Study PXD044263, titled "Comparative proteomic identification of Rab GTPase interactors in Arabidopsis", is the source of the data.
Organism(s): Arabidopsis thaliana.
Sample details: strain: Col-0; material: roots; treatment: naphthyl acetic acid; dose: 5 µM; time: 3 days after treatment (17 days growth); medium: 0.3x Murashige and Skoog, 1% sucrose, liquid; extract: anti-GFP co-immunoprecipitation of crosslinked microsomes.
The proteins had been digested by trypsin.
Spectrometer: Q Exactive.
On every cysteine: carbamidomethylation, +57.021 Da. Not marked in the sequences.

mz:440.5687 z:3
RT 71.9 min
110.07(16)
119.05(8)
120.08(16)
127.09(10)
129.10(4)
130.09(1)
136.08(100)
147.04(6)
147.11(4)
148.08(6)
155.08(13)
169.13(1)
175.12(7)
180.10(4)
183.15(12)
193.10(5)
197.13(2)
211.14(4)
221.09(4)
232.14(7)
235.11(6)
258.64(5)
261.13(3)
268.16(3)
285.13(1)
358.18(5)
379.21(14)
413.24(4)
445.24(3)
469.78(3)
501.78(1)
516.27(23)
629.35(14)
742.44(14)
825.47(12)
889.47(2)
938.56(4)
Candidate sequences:
#1 YGPLM[+15.9949]LLHFGR 99%
Modified residues: oxidation on M5
Molecular formula: C62H94N16O14S
Monoisotopic mass: 1318.6856 Da
Precursor mass error: -1.0 ppm
Intensity explained: 88%
Peak annotations:
110.07(16) "Imm-H"
119.05(8) "unassigned"
120.08(16) "Imm-F"
127.09(10) "int(GP-28)"
129.10(4) "unassigned"
130.09(1) "unassigned"
136.08(100) "Imm-Y"
147.04(6) "unassigned"
147.11(4) "unassigned"
148.08(6) "unassigned"
155.08(13) "int(GP)"
169.13(1) "unassigned"
175.12(7) "y1"
180.10(4) "unassigned"
183.15(12) "int(PL-28)"
193.10(5) "a2"
197.13(2) "unassigned"
211.14(4) "int(PL)"
221.09(4) "b2"
232.14(7) "y2"
235.11(6) "unassigned"
258.64(5) "y4^2"
261.13(3) "int(LM[+15.9949])"
268.16(3) "int(GPL)"
285.13(1) "int(HF)"
358.18(5) "int(PLM[+15.9949])"
379.21(14) "y3"
413.24(4) "y7-64^2"
445.24(3) "y7^2"
469.78(3) "y8-64^2"
501.78(1) "y8^2"
516.27(23) "y4"
629.35(14) "y5"
742.44(14) "y6"
825.47(12) "y7-64"
889.47(2) "y7"
938.56(4) "y8-64"